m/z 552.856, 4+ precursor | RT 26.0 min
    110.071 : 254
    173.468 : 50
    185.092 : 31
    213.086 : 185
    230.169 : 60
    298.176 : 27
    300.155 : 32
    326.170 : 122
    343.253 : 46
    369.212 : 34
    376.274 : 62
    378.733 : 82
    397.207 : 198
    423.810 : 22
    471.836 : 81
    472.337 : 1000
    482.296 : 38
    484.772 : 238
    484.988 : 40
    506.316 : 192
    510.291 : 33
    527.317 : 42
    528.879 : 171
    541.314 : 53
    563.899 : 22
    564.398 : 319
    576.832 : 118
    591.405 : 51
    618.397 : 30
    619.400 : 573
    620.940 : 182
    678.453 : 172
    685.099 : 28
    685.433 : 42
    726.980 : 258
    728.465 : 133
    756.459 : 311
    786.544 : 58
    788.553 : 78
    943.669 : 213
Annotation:
- y1 +K(tmt), 376.274
- y3^2 +LK(tmt), 423.810
- y4 +P, 943.669
- y4^2, 472.337
- y5^2 +I, 528.879
- y6^2 +A, 564.398
- y7^2 +I, 620.940
- y8^2 +D, 678.453
- y9^2 +P, 726.980
- y9^3, 484.988
- b1 +(tmt)-L, 343.253
- b2 +Y, 506.316
- b3 +L, 619.400
- b4 +H, 756.459
- b4^2, 378.733
- b6^2 +PD, 484.772
- b7^2 +I, 541.314
- b8^2 +A, 576.832
- a3, 591.405
- a4, 728.465
- PD-28 internal, 185.092
- PD internal, 213.086
- DIA internal, 300.155
- PDI internal, 326.170
- PDIA internal, 397.207
- PDIAI internal, 510.291
- imm. H, 110.071
- cleaved tag, 230.169
Likeliest peptide: (tmt)-LYLHPDIAIPLK(tmt)K(tmt) (0.99)
Modified residues: a TMT 6/10/11-plex tag on the N-terminus, a TMT 6/10/11-plex tag on K12 and a TMT 6/10/11-plex tag on K13
Formula: C98[13C]12H181N20[15N]3O23
Share of listed intensity explained: 91%
Cleavages seen: 11 of 12
Species: Chaetomium thermophilum
Neutral mass: 2207.395 Da
Stretches of unproven order: L11-K12

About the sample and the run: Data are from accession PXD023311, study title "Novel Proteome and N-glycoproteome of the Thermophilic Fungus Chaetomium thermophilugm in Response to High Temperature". The sample was sourced from Thermochaetoides thermophila. Digest: trypsin. Instrument: Q Exactive Plus (fragmentation by HCD).